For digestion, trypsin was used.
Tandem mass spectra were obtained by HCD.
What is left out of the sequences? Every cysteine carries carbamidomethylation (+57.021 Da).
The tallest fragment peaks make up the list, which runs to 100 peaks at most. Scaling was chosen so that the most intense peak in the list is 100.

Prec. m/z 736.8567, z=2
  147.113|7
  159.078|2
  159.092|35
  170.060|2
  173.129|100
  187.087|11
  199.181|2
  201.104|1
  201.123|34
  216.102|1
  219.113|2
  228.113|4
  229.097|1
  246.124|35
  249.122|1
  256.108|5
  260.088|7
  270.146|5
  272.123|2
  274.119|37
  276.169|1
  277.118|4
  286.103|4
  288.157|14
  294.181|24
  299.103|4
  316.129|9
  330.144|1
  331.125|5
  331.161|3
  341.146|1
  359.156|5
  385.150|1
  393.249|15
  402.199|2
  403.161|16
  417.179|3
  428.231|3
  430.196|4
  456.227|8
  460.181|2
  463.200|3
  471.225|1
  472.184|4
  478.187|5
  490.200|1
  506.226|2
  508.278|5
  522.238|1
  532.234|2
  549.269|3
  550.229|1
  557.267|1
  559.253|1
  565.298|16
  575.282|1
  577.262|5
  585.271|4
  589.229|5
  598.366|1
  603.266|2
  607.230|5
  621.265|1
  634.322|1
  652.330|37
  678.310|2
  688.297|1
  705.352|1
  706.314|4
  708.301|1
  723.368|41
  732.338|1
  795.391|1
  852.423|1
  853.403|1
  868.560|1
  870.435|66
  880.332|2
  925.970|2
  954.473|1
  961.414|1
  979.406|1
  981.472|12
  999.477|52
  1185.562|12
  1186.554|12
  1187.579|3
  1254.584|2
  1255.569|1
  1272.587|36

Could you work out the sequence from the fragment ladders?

The precursor at m/z 736.8567 with charge 2+ has a neutral mass of 1471.699 Da.

For the y series, read from the C-terminus and start from water plus a proton (19.018):
y1 147.113: +128.095 = K
y2 294.181: +147.068 = F
y3 393.249: +99.068 = V
y4 508.278: +115.029 = D
y5 565.298: +57.020 = G
y6 652.330: +87.032 = S
y7 723.368: +71.038 = A
y8 870.435: +147.067 = F
y9 999.477: +129.042 = E
y10 1185.562: +186.085 = W
y11 1272.587: +87.025 = S
What remains between the final y ion and the whole peptide (MH+)? 200.12 = possibly L/I + S, or T + V

From the N-terminus, the b series, with one proton (1.007) as its origin:
b2 201.123: +200.116 = possibly L/I + S, or T + V
b3 288.157: +87.034 = S

Putting the steps together: <200.116>SWEFASGDVFK. This is not a full sequence.

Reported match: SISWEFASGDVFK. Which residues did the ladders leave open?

200.116 Da is SI, whose residues add up to 200.116.
The whole peptide comes to 1471.698 Da, against 1471.699 measured.

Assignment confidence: 99%
Identified fragments:
173.129	a2
870.435	y8
999.477	y9
723.368	y7
274.119	internal-SW
652.330	y6
1272.587	y11
246.124	internal-SW-CO
159.092	imm. W
201.123	b2
294.181	y2
403.161	internal-SWE
565.298	y5
393.249	y3
288.157	b3
1185.562	y10
981.472	y9-H2O
316.129	internal-WE
456.227	b4-H2O
260.088	internal-SGD
147.113	y1
270.146	b3-H2O
331.125	internal-ASGD
508.278	y4
256.108	internal-SW-H2O
359.156	internal-SGDV
277.118	internal-EF
585.271	b5-H2O
463.200	internal-WEF
272.123	internal-GDV
219.113	internal-FA
1254.584	y11-H2O
159.078	internal-AS
705.352	y7-H2O
276.169	y2-H2O
249.122	internal-EF-CO
550.229	internal-SWEF
1255.569	y11-NH3
853.403	y8-NH3
634.322	y6-H2O
732.338	b6-H2O
385.150	internal-SWE-H2O
852.423	y8-H2O